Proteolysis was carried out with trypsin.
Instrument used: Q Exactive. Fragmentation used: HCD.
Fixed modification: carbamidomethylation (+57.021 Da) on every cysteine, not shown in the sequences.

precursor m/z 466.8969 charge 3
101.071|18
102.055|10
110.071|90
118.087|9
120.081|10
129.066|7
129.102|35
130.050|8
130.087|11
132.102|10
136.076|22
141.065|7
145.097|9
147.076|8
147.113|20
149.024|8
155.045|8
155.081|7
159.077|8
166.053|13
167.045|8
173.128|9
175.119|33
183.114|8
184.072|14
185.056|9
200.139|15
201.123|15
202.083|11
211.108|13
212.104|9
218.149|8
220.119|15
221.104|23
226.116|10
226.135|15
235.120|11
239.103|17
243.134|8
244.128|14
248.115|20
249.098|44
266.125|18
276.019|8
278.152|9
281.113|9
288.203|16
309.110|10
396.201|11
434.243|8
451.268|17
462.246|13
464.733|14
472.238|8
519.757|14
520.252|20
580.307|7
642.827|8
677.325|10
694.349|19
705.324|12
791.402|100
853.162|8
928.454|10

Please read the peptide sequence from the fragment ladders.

With a charge of 3+, the precursor at m/z 466.8969 amounts to 1397.669 Da as a neutral molecule.

y series, read from the C-terminus, starting from water plus a proton (19.018):
y1 175.119: +156.101 = R
y2 288.203: +113.084 = L/I
y3 451.268: +163.065 = Y
y4 580.307: +129.039 = E
y5 694.349: +114.042 = N
y6 791.402: +97.053 = P
y7 928.454: +137.052 = H
From the end of the y ladder to the whole peptide (MH+): 470.22 = a gap (residues unknown)

These steps get as far as [470.22]HPNEYLR, leaving the gaps open. L is written for L/I.

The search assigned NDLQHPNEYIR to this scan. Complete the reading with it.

NDLQ accounts for the 470.22 gap (calc. 470.213).
Its calculated mass is 1397.669 Da, and the precursor gives 1397.669.

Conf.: confident
Peak identities:
ion	m/z
y1	175.119
y2	288.203
y3	451.268
y3++	226.135
y4	580.307
y5	694.349
y6	791.402
y6++	396.201
y7	928.454
y7++	464.733
y10++	642.827
b6	705.324
y3-NH3	434.243
y5-NH3	677.325
y8-H2O++	519.757
y8-NH3++	520.252
a2	202.083
internal-PN	212.104
internal-HP	235.120
internal-QH	266.125
imm Q	101.071
imm E	102.055
imm H	110.071
imm Y	136.076